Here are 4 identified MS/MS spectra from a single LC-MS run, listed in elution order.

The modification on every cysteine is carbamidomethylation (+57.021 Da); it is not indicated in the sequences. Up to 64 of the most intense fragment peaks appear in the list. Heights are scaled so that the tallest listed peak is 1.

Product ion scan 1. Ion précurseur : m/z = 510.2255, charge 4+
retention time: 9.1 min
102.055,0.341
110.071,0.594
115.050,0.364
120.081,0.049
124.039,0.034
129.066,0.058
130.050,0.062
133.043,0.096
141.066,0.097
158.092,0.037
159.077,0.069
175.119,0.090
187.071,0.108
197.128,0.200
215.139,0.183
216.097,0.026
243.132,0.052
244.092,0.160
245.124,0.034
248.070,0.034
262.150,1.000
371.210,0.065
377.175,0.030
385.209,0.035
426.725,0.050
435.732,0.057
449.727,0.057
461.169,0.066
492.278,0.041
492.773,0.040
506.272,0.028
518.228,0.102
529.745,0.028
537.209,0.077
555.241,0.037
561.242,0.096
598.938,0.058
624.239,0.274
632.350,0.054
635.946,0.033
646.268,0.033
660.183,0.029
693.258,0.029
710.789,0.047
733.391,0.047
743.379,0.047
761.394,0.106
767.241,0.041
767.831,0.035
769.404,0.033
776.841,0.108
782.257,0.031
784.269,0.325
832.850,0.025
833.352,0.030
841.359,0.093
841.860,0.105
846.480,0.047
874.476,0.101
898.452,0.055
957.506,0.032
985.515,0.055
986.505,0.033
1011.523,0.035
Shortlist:
* GGEIEGFRLSAHCSCDSR 0.99
Theoretical neutral mass: 2036.8793 Da
Matched peaks: 102.055 imm(E), 110.071 imm(H), 115.050 b2, 120.081 imm(F), 133.043 imm(C(cam)), 141.066 int. SA-H2O, 158.092 y1-NH3, 159.077 int. SA, 175.119 y1, 187.071 int. GE, 215.139 int. EI-CO, 216.097 a3, 243.132 int. EI, 244.092 b3, 245.124 y2-NH3, 248.070 int. CS, 262.150 y2, 377.175 y3, 461.169 y7 2+, 518.228 y13 3+, 537.209 y4, 561.242 y14 3+, 598.938 y15 3+, 624.239 y5, 767.241 y6-NH3, 767.831 y13-H2O 2+, 776.841 y13 2+, 784.269 y6, 832.850 y14-NH3 2+, 833.352 y14-NH3 2+ iso1, 841.359 y14 2+, 841.860 y14 2+ iso1

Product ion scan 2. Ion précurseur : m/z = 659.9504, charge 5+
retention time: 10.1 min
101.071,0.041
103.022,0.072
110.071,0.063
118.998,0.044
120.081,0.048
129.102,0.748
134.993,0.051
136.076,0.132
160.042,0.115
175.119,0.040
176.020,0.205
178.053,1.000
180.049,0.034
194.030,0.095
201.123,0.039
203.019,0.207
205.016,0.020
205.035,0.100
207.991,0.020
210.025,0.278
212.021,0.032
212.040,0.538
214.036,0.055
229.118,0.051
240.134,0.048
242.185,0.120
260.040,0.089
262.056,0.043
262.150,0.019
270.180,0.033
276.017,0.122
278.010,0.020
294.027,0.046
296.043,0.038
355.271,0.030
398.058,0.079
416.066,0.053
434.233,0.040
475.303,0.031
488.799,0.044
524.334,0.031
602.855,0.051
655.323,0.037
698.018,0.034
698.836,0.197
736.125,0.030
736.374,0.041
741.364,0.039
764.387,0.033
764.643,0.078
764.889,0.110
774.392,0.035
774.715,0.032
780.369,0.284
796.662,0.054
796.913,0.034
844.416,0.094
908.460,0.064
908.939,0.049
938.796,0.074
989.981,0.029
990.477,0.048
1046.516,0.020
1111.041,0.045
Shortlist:
* LKLKVEQHVELYQKYSNNSWRYLSNR 0.90
Theoretical neutral mass: 3294.7262 Da
Matched peaks: 101.071 imm(Q), 110.071 imm(H), 136.076 imm(Y), 175.119 y1, 242.185 b2, 355.271 b3, 488.799 b8 2+, 602.855 b10 2+, 655.323 y10 2+, 698.018 y16 3+, 698.836 y11 2+, 780.369 y12 2+, 844.416 y13 2+, 989.981 y15 2+, 990.477 y15 2+ iso1, 1046.516 y16 2+, 1111.041 y17 2+

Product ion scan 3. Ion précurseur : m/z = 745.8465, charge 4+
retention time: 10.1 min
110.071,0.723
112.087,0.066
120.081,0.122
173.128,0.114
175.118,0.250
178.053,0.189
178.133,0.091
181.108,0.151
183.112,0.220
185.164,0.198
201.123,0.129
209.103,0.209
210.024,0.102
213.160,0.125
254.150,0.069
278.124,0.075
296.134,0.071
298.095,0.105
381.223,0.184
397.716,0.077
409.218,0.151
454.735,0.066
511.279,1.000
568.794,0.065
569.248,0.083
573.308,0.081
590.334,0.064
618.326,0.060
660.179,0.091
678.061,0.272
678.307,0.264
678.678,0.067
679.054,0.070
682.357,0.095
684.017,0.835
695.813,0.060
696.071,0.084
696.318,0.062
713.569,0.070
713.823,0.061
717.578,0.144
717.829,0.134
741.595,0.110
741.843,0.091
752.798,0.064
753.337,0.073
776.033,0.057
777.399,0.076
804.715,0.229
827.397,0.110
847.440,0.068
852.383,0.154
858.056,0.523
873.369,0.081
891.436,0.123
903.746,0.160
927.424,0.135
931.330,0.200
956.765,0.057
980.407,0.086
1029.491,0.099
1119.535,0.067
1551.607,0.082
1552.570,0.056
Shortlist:
* LSAHCSCDSRDNTLQVDINGFTTGRR 0.99
Theoretical neutral mass: 2979.3676 Da
Matched peaks: 110.071 imm(H), 112.087 imm(R-NH3), 120.081 imm(F), 173.128 a2, 175.118 y1, 181.108 int. AH-CO, 183.112 b2-H2O, 201.123 b2, 209.103 int. AH, 254.150 b3-H2O, 278.124 int. SAH-H2O, 296.134 int. SAH, 298.095 int. HC, 381.223 a4, 397.716 y7 2+, 409.218 b4, 454.735 y8 2+, 511.279 y9 2+, 568.794 y10 2+, 569.248 b5, 573.308 y5-NH3, 590.334 y5, 618.326 y11 2+, 678.061 y23 4+, 678.307 y23 4+ iso1, 682.357 y12 2+, 684.017 y18 3+, 695.813 y24 4+, 717.578 y25 4+, 717.829 y25 4+ iso1, 741.595 p-NH3 4+, 741.843 p-NH3 4+ iso1, 752.798 b13 2+, 777.399 y7-NH3, 804.715 y21 3+, 858.056 y22 3+, 873.369 b15 2+, 891.436 y8-NH3, 903.746 y23 3+, 927.424 y24 3+, 931.330 b8, 980.407 b17 2+

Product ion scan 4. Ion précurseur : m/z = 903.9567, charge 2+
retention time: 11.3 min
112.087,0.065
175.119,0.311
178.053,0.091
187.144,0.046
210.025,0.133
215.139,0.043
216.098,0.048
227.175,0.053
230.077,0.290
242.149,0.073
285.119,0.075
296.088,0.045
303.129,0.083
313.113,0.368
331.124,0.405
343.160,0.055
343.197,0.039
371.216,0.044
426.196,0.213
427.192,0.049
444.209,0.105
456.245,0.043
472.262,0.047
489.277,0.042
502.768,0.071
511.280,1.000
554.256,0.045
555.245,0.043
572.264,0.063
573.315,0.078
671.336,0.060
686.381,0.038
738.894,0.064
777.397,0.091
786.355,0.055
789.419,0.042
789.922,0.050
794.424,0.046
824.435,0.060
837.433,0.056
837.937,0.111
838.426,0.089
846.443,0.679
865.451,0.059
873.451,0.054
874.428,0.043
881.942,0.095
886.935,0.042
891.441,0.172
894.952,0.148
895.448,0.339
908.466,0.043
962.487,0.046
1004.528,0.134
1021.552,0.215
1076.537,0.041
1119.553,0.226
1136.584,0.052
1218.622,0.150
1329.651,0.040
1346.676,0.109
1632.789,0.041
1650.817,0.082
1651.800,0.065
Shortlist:
* DNTLQVDINGFTTGRR 0.99
Theoretical neutral mass: 1805.9020 Da
Matched peaks: 112.087 imm(R-NH3), 175.119 y1, 187.144 int. TL-CO, 215.139 int. TL, 216.098 int. NT, 230.077 b2, 242.149 int. LQ, 303.129 a3, 313.113 b3-H2O, 331.124 b3, 343.160 int. QVD, 343.197 int. TLQ, 371.216 y3-NH3, 426.196 b4-H2O, 444.209 b4, 456.245 int. LQVD, 472.262 y4-NH3, 502.768 y9-NH3 2+, 511.280 y9 2+, 554.256 b5-H2O, 555.245 b5-NH3, 572.264 b5, 573.315 y5-NH3, 671.336 b6, 738.894 y13 2+, 777.397 y7-NH3, 786.355 b7, 789.419 y14 2+, 789.922 y14 2+ iso1, 794.424 y7, 837.433 y15-H2O 2+, 837.937 y15-NH3 2+, 846.443 y15 2+, 891.441 y8-NH3, 894.952 p-H2O 2+, 895.448 p-NH3 2+, 908.466 y8, 1004.528 y9-NH3, 1021.552 y9, 1119.553 y10-NH3, 1136.584 y10, 1218.622 y11-NH3, 1346.676 y12-NH3, 1632.789 b15

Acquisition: Sample from Homo sapiens. Sample conditions: material: recombinant latency-associated peptide of TGF-beta1. Proteins were proteolysed with trypsin. Fragmentation used: HCD.